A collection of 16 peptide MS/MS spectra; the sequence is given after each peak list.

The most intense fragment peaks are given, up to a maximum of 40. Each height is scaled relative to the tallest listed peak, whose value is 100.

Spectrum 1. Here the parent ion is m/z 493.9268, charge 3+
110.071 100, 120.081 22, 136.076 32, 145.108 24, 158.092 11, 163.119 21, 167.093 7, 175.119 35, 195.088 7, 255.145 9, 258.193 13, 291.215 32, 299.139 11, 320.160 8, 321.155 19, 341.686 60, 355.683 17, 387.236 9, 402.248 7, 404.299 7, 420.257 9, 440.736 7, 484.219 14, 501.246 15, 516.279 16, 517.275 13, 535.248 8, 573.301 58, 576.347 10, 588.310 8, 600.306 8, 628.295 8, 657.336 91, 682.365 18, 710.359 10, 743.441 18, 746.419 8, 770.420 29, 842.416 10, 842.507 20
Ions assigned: 175.12 is y1, 501.25 is y3, 657.34 is y5, 770.42 is y6, 258.19 is b1, 387.24 is b2, 516.28 is b3, 573.30 is b4, 710.36 is b5, 355.68 is b5^2, 440.74 is b7^2, 158.09 is y1-NH3, 321.16 is y2-NH3, 484.22 is y3-NH3, 682.37 is a5, 167.09 is internal-GH-CO, 195.09 is internal-GH, 320.16 is internal-GVY, 110.07 is imm H, 136.08 is imm Y, 145.11 is tag ion
Peptide call: (+144.10)-IEEGHIGVYYR
Probability correct: 99%
Error: -3.6 ppm

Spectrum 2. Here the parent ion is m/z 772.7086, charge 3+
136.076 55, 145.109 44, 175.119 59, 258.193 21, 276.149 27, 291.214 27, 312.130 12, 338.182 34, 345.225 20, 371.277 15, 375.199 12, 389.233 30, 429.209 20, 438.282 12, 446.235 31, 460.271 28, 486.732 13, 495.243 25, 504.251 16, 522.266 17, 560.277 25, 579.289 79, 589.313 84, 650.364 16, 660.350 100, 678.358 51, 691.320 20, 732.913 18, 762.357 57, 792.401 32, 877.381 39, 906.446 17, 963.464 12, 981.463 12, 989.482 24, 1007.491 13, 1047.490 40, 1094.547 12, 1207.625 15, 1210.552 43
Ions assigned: 175.12 is y1, 446.24 is y4, 560.28 is y5, 691.32 is y6, 762.36 is y7, 877.38 is y8, 1047.49 is y10, 1210.55 is y11, 375.20 is b2, 522.27 is b3, 579.29 is b4, 678.36 is b5, 792.40 is b6, 906.45 is b7, 1007.49 is b8, 429.21 is y4-NH3, 486.73 is y9-H2O^2, 660.35 is b5-H2O, 989.48 is b8-H2O, 650.36 is a5, 136.08 is imm Y, 145.11 is tag ion
Peptide call: (+144.10)-ETFGVNNTVYGIDAMNPSSR
Probability correct: 99%
Error: +2.8 ppm

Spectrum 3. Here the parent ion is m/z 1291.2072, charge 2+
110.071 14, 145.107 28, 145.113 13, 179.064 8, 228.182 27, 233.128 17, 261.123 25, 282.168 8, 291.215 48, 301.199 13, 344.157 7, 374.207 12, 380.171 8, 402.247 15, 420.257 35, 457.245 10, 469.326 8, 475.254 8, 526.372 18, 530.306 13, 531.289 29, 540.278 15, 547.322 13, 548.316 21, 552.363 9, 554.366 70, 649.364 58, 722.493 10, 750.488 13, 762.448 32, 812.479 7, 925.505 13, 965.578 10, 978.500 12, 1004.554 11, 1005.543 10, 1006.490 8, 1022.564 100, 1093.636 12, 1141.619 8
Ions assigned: 291.22 is y1, 420.26 is y2, 548.32 is y3, 649.36 is y4, 762.45 is y5, 925.51 is y6, 1022.56 is y7, 282.17 is b1, 554.37 is b2, 750.49 is b4, 965.58 is b6, 1093.64 is b7, 402.25 is y2-H2O, 530.31 is y3-H2O, 531.29 is y3-NH3, 1004.55 is y7-H2O, 1005.54 is y7-NH3, 1141.62 is y8-H2O, 526.37 is a2, 722.49 is a4, 233.13 is internal-PY-CO, 261.12 is internal-PY, 344.16 is internal-TNQ, 374.21 is internal-PYL, 469.33 is internal-K(+144.10)PV, 475.25 is internal-PYLT, 540.28 is internal-PVTNQ, 110.07 is imm H
Peptide call: (+144.10)-HK(+144.10)PVTNQIESHPYLTQEK(+144.10)
Probability correct: 99%
Error: -1.0 ppm

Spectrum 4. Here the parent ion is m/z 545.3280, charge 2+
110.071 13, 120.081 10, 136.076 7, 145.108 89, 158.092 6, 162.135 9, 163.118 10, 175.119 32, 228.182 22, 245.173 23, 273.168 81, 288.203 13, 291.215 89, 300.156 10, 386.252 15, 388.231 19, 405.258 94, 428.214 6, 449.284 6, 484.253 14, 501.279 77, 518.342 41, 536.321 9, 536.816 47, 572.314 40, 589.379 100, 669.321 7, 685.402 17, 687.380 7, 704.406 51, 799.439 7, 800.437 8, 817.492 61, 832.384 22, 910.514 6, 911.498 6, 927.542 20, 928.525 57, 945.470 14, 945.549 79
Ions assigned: 291.22 is y1, 405.26 is y2, 518.34 is y3, 589.38 is y4, 704.41 is y5, 817.49 is y6, 273.17 is b1, 386.25 is b2, 501.28 is b3, 572.31 is b4, 685.40 is b5, 799.44 is b6, 388.23 is y2-NH3, 687.38 is y5-NH3, 484.25 is b3-NH3, 245.17 is a1, 536.32 is parent-H2O^2, 536.82 is parent-NH3^2, 300.16 is internal-LDA, 145.11 is tag ion
Peptide call: (+144.10)-QLDALNK(+144.10)
Probability correct: 98%
Error: -1.7 ppm

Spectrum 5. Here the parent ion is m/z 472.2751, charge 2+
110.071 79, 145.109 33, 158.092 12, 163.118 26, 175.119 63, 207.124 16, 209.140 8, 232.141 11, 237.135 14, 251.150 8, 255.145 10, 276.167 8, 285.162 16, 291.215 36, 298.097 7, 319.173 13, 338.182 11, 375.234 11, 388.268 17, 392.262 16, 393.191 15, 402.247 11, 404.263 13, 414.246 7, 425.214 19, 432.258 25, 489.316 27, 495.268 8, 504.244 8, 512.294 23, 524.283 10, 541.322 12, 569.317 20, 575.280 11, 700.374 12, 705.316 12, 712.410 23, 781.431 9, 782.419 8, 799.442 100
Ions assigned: 175.12 is y1, 276.17 is y2, 375.23 is y3, 512.29 is y4, 712.41 is y6, 232.14 is b1, 319.17 is b2, 432.26 is b3, 569.32 is b4, 285.16 is b4^2, 158.09 is y1-NH3, 495.27 is y4-NH3, 414.25 is b3-H2O, 404.26 is a3, 541.32 is a4, 209.14 is internal-HV-CO, 237.14 is internal-HV, 251.15 is internal-IH, 338.18 is internal-SIH, 110.07 is imm H, 145.11 is tag ion
Peptide call: (+144.10)-SSIHVTR
Probability correct: 99%
Error: -1.3 ppm

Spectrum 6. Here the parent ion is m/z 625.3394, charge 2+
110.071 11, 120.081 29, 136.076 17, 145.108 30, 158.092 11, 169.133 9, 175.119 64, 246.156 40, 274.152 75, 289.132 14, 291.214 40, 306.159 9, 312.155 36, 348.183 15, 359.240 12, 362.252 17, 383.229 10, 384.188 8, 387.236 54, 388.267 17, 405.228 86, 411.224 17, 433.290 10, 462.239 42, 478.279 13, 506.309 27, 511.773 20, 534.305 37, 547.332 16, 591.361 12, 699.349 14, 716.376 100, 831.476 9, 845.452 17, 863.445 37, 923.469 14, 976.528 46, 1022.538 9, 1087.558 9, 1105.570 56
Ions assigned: 175.12 is y1, 306.16 is y2, 405.23 is y3, 716.38 is y6, 863.45 is y7, 976.53 is y8, 274.15 is b1, 387.24 is b2, 534.31 is b3, 845.45 is b6, 158.09 is y1-NH3, 289.13 is y2-NH3, 699.35 is y6-NH3, 246.16 is a1, 359.24 is a2, 506.31 is a3, 312.16 is internal-PVD, 411.22 is internal-PVDV, 120.08 is imm F, 145.11 is tag ion
Peptide call: (+144.10)-ELFPVDVMR
Probability correct: 99%
Error: -1.3 ppm

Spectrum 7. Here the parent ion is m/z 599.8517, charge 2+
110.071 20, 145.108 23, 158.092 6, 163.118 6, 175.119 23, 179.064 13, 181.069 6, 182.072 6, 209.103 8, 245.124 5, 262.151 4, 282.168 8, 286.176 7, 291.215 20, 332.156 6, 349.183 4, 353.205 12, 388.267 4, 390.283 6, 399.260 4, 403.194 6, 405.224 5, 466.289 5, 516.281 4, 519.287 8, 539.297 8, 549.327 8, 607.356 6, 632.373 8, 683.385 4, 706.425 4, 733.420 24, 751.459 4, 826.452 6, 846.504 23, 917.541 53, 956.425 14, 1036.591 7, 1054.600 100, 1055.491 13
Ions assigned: 175.12 is y1, 262.15 is y2, 349.18 is y3, 519.29 is y5, 632.37 is y6, 733.42 is y7, 846.50 is y8, 917.54 is y9, 282.17 is b1, 353.21 is b2, 466.29 is b3, 751.46 is b6, 158.09 is y1-NH3, 245.12 is y2-NH3, 332.16 is y3-NH3, 549.33 is b4-H2O, 286.18 is internal-AIT, 399.26 is internal-AITI, 110.07 is imm H, 145.11 is tag ion
Peptide call: (+144.10)-HAITIAVSSR
Probability correct: 99%
Error: -5.3 ppm

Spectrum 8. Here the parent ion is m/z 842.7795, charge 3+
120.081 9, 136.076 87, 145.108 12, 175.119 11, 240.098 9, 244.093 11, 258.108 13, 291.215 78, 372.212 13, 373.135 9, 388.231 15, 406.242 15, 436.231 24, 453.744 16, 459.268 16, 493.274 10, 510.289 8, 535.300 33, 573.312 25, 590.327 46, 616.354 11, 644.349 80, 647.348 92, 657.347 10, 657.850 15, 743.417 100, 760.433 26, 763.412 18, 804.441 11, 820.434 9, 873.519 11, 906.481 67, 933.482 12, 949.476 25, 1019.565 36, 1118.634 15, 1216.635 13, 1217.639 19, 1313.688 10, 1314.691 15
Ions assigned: 291.22 is y1, 406.24 is y2, 493.27 is y3, 590.33 is y4, 647.35 is y5, 760.43 is y6, 873.52 is y7, 388.23 is b3, 459.27 is b4, 573.31 is b6, 644.35 is b7, 743.42 is b8, 906.48 is b9, 1019.57 is b10, 1118.63 is b11, 933.48 is y15-NH3^2, 616.35 is a7, 240.10 is internal-QE-H2O, 244.09 is internal-DQ, 258.11 is internal-QE, 373.14 is internal-DQE, 136.08 is imm Y, 145.11 is tag ion
Peptide call: (+144.10)-GSVAGGAVYLVYDQELLGPSDK(+144.10)
Probability correct: 99%
Error: -3.6 ppm

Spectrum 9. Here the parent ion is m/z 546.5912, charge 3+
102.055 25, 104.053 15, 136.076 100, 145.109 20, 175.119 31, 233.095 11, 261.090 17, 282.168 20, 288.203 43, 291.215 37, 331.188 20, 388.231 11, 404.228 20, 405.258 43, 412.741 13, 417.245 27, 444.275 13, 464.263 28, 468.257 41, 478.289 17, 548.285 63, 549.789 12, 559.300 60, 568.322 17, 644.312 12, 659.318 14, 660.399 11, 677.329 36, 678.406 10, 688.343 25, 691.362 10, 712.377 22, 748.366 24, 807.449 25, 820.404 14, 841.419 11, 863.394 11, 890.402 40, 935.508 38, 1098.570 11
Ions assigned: 175.12 is y1, 288.20 is y2, 417.25 is y3, 548.29 is y4, 677.33 is y5, 748.37 is y6, 863.39 is y7, 331.19 is b1, 444.28 is b2, 559.30 is b3, 688.34 is b4, 890.40 is b6, 659.32 is y5-H2O, 233.10 is internal-EM-CO, 261.09 is internal-EM, 102.06 is imm E, 104.05 is imm M, 145.11 is tag ion
Peptide call: (+144.10)-WLDESDAEMELR
Probability correct: 99%
Error: -0.4 ppm

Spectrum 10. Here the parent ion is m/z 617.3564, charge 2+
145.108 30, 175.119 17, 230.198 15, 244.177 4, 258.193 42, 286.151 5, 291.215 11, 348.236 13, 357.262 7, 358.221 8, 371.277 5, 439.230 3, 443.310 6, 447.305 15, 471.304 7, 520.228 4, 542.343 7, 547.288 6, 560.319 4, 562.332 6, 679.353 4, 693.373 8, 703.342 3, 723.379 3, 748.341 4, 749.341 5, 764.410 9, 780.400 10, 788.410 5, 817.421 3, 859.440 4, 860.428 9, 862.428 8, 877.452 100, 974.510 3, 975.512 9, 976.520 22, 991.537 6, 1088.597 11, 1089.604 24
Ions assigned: 175.12 is y1, 560.32 is y5, 723.38 is y6, 780.40 is y7, 877.45 is y8, 439.23 is y8^2, 976.52 is y9, 258.19 is b1, 357.26 is b2, 286.15 is y2-NH3, 859.44 is y8-H2O, 860.43 is y8-NH3, 230.20 is a1, 145.11 is tag ion
Peptide call: (+144.10)-LVPGYSGLQR
Probability correct: 99%
Error: -1.3 ppm

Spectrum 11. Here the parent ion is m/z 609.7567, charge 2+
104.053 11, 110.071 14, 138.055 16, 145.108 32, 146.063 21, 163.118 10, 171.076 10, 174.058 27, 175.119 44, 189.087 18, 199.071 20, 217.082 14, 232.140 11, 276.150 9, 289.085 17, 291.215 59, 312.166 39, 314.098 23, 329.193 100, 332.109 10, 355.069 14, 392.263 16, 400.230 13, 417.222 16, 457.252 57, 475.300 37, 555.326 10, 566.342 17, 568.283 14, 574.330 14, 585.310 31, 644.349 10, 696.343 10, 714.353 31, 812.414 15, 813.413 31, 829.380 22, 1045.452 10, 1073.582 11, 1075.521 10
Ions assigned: 175.12 is y1, 232.14 is y2, 329.19 is y3, 400.23 is y4, 457.25 is y5, 585.31 is y6, 714.35 is y7, 829.38 is y8, 1045.45 is y10, 174.06 is b1, 289.09 is b2, 312.17 is y3-NH3, 568.28 is y6-NH3, 696.34 is y7-H2O, 146.06 is a1, 189.09 is internal-DT-CO, 199.07 is internal-DT-H2O, 217.08 is internal-DT, 314.10 is internal-DTD-H2O, 332.11 is internal-DTD, 104.05 is imm M
Peptide call: (+42.01)-MDTDEQGAPGR
Probability correct: 99%
Error: +0.5 ppm

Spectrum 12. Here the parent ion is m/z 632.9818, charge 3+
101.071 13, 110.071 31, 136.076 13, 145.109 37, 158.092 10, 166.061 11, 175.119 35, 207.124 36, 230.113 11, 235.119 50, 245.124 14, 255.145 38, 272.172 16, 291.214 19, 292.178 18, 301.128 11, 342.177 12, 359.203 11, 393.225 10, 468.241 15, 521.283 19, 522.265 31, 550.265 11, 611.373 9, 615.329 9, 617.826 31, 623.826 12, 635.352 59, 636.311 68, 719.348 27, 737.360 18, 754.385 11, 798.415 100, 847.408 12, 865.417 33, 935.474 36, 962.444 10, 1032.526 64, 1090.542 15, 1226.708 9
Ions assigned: 175.12 is y1, 272.17 is y2, 359.20 is y3, 522.27 is y4, 635.35 is y5, 798.42 is y6, 935.47 is y7, 468.24 is y7^2, 1032.53 is y8, 292.18 is b1, 393.23 is b2, 521.28 is b3, 636.31 is b4, 737.36 is b5, 865.42 is b6, 550.27 is b8^2, 158.09 is y1-NH3, 255.15 is y2-NH3, 342.18 is y3-NH3, 719.35 is b5-H2O, 847.41 is b6-H2O, 207.12 is internal-PH-CO, 230.11 is internal-TQ, 235.12 is internal-PH, 301.13 is internal-HY, 101.07 is imm Q, 110.07 is imm H, 136.08 is imm Y, 145.11 is tag ion
Peptide call: (+144.10)-FTQDTQPHYIYSPR
Probability correct: 99%
Error: -2.8 ppm

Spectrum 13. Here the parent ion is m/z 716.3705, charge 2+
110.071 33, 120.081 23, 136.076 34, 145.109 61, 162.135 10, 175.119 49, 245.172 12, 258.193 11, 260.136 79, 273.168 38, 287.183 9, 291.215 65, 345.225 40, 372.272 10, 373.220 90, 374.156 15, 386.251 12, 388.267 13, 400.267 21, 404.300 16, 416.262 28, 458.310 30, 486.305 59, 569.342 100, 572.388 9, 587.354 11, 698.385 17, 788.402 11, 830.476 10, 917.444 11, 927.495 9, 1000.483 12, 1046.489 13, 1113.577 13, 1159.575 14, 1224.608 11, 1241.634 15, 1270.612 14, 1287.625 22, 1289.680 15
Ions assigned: 175.12 is y1, 788.40 is y6, 917.44 is y7, 1046.49 is y8, 1159.58 is y9, 273.17 is b1, 386.25 is b2, 245.17 is a1, 145.11 is tag ion
Peptide call: (+144.10)-QLEEERQEAR
Probability correct: 99%
Error: +2.0 ppm

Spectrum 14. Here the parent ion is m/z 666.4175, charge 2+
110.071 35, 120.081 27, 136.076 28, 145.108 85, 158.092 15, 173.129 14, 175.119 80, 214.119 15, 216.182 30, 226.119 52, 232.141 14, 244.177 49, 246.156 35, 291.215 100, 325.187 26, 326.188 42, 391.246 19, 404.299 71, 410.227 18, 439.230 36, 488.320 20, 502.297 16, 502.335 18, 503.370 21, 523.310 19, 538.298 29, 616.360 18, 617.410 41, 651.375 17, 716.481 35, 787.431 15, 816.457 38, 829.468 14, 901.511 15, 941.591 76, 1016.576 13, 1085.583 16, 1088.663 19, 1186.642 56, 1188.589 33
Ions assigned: 291.22 is y1, 404.30 is y2, 503.37 is y3, 617.41 is y4, 716.48 is y5, 941.59 is y7, 1088.66 is y8, 244.18 is b1, 391.25 is b2, 616.36 is b4, 829.47 is b6, 216.18 is a1, 325.19 is internal-PQV, 439.23 is internal-PQVN, 538.30 is internal-PQVNV, 120.08 is imm F, 145.11 is tag ion
Peptide call: (+144.10)-VFPQVNVIK(+144.10)
Probability correct: 99%
Error: -0.9 ppm

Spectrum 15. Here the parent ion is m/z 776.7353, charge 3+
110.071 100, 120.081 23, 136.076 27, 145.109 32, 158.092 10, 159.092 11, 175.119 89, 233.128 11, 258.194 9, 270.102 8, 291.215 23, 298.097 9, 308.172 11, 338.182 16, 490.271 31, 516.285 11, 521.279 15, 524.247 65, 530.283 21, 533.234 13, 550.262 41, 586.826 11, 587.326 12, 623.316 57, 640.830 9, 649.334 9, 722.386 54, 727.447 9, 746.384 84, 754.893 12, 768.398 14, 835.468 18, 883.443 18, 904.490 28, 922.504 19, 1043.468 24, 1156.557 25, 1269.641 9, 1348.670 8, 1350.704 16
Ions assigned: 175.12 is y1, 550.26 is y4, 649.33 is y5, 746.38 is y6, 883.44 is y7, 1043.47 is y8, 1156.56 is y9, 1269.64 is y10, 308.17 is b1, 524.25 is b3, 623.32 is b4, 722.39 is b5, 835.47 is b6, 922.50 is b7, 530.28 is b8^2, 586.83 is b9^2, 158.09 is y1-NH3, 533.23 is y4-NH3, 904.49 is b7-H2O, 521.28 is b8-H2O^2, 270.10 is internal-C(+57.02)H-CO, 298.10 is internal-C(+57.02)H, 338.18 is internal-LSH, 110.07 is imm H, 136.08 is imm Y, 145.11 is tag ion, 587.33 is b9^2 iso1
Peptide call: (+144.10)-YTDVVLSHLLC(+57.02)HPVPYDR
Probability correct: 99%
Error: -0.6 ppm

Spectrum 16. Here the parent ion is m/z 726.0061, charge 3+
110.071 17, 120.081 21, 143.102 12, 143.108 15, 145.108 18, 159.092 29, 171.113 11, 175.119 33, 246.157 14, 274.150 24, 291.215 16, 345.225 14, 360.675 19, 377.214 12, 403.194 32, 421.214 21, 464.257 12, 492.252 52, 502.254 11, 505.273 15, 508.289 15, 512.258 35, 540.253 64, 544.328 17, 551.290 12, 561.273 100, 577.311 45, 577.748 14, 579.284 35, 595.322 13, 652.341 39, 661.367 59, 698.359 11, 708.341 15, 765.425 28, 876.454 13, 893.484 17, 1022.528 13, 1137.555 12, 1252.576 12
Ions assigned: 175.12 is y1, 377.21 is y3, 505.27 is y4, 652.34 is y5, 765.43 is y6, 893.48 is y7, 1022.53 is y8, 1137.56 is y9, 1252.58 is y10, 274.15 is b1, 403.19 is b2, 540.25 is b3, 577.75 is b8^2, 876.45 is y7-NH3, 360.68 is b5-H2O^2, 246.16 is a1, 512.26 is a3, 110.07 is imm H, 120.08 is imm F, 159.09 is imm W, 145.11 is tag ion
Peptide call: (+144.10)-EEHPTWDDEQLFQTTR
Probability correct: 99%
Error: -1.2 ppm

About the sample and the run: Derived from Mus musculus. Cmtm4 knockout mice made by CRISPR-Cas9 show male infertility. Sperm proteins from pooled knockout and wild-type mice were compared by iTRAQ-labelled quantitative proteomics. The sample: material: sperm; itraq mix: Cmtm4 knockout and wild type. Proteins were cut into peptides with trypsin. Measurements were performed with Q Exactive as the instrument.